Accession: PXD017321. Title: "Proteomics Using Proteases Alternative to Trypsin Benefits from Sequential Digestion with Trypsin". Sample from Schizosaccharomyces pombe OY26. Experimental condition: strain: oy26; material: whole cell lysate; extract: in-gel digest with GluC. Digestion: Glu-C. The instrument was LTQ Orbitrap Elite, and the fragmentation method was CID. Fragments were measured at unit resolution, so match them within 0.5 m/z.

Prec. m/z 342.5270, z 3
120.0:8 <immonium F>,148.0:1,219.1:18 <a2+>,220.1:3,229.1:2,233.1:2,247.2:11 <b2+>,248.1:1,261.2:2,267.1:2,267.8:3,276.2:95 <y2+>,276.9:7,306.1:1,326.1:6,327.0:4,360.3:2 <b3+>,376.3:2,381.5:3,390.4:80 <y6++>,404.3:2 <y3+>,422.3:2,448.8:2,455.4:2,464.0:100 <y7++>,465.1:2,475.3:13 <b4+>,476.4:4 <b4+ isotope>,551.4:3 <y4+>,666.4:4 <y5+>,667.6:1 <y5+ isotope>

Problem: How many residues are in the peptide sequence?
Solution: It has 8 residues.

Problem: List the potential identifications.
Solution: VFLDFKKE
Chance of being right: 99%

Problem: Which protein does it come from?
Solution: Alcohol dehydrogenase (adh1, P00332), residues 220 to 227.

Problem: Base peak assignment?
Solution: Peak at m/z 464.0, assigned y7++: the last 7 residues (FLDFKKE), charge 2+.

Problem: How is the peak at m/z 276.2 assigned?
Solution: The peak at m/z 276.2 is y2+: the last 2 residues (KE), charge 1+.

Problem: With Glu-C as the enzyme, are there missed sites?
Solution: No site was missed.